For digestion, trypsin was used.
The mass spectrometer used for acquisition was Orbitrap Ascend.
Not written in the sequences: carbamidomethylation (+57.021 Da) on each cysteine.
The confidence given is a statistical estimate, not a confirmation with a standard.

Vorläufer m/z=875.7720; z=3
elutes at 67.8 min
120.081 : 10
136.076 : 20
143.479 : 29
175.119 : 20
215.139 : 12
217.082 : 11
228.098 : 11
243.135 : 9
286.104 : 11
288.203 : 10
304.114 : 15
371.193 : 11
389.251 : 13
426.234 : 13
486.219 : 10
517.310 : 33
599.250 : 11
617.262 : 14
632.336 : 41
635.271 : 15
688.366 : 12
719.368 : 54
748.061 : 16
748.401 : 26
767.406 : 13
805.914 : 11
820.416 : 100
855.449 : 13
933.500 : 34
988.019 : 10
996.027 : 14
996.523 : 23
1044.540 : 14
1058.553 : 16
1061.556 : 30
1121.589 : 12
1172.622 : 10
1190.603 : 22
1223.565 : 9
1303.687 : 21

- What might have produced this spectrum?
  {"TDSLSMPSIQYVLEQLTSN(+0.98)QTLR": 0.95}

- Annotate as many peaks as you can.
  {"136.076": "imm Y", "175.119": "y1", "215.139": "LT internal", "217.082": "b2", "243.135": "LE internal", "286.104": "b3-H2O", "288.203": "y2", "304.114": "b3", "371.193": "LEQ internal", "389.251": "y3", "426.234": "PSIQ internal", "486.219": "b5-H2O", "517.310": "y4", "617.262": "b6-H2O", "632.336": "y5", "635.271": "b6", "688.366": "PSIQYV internal", "719.368": "y6", "820.416": "y7", "933.500": "y8", "996.027": "y17^2", "996.523": "y17^2 iso1", "1044.540": "y9-NH3", "1061.556": "y9", "1190.603": "y10", "1223.565": "b11", "1303.687": "y11"}

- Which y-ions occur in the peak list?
  y1, y2, y3, y4, y5, y6, y7, y8, y9, y10, y11 and y17.